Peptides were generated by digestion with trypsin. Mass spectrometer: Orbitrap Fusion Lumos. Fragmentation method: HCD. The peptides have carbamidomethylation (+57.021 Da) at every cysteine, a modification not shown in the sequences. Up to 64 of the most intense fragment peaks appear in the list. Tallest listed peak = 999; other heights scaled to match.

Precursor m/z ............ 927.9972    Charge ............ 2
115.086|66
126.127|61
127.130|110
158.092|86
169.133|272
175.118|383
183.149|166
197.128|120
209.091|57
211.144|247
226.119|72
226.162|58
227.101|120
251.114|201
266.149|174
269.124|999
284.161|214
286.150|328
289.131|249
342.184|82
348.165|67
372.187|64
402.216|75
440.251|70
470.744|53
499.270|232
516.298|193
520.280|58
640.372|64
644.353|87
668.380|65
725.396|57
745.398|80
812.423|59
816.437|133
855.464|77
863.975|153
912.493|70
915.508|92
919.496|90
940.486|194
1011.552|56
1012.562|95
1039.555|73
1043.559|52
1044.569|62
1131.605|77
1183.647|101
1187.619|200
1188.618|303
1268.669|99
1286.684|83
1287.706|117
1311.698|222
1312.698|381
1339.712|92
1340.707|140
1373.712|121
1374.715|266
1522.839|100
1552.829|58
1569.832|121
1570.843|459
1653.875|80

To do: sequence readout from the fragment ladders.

A precursor at m/z 927.9972 with charge 2+ means a neutral mass of 1853.980 Da.

We read the y series from the C-terminus, starting from water plus a proton (19.018):
y1 175.118: +156.100 = R
y? 516.298: +341.180 = a gap (residues unknown)
y? 644.353: +128.055 = a gap that could be Q, or A + G
y? 745.398: +101.045 = T
y? 816.437: +71.039 = A
y? 915.508: +99.071 = V
y? 1043.559: +128.051 = Q
y? 1187.619: +144.060 = a gap that could be G + S
y? 1286.684: +99.065 = V
y? 1373.712: +87.028 = S
y? 1569.832: +196.120 = a gap that could be P + V
What remains between the final y ion and the whole peptide (MH+)? 285.16 = a gap that could be E + R, or V + W

From the N-terminus, the b series, with one proton (1.007) as its origin:
b2 286.150: +285.143 = a gap that could be E + R, or V + W
b? 668.380: +382.230 = a gap (residues unknown)
b? 725.396: +57.016 = G
b? 812.423: +87.027 = S
b? 940.486: +128.063 = Q
b? 1039.555: +99.069 = V
b? 1268.669: +229.114 = a gap that could be Q + T
b? 1339.712: +71.043 = A

Between the cleavages of b 1268.669 and y 644.353, by the precursor mass: 57.03 = G

Together the steps give <gap 285.143><gap 196.120>SVGSQVATGA<gap 341.180>R, with each open stretch written as its mass.

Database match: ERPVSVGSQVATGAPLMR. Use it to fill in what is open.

ER weighs 285.144, for the gap of 285.143.
PV weighs 196.121, for the gap of 196.120.
PLM weighs 341.177, for the gap of 341.180.
Whole peptide: calculated 1853.978 Da, measured 1853.980.

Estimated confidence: firm
Explained peaks:
ion	m/z
y1	175.118
y4	516.298
y6	644.353
y7	745.398
y8	816.437
y9	915.508
y10	1043.559
y12	1187.619
y13	1286.684
y14	1373.712
y16	1569.832
b2	286.150
b6	668.380
b7	725.396
b8	812.423
b9	940.486
b9(2+)	470.744
b10	1039.555
b10(2+)	520.280
b13	1268.669
b14	1339.712
y1-17	158.092
y2-17	289.131
y3-17	402.216
y4-17	499.270
y16-17	1552.829
b2-17	269.124
a6	640.372
a9	912.493
a10	1011.552
a14	1311.698
prec-17(2+)	919.496
int. PV-28	169.133
int. PL-28	183.149
int. PV	197.128
int. PL	211.144
int. GAP	226.119
int. PVS-18	266.149
int. PVS	284.161
int. PLM	342.184
int. VGSQ	372.187
int. PVSVG	440.251
y10 isotope	1044.569
b14 isotope	1340.707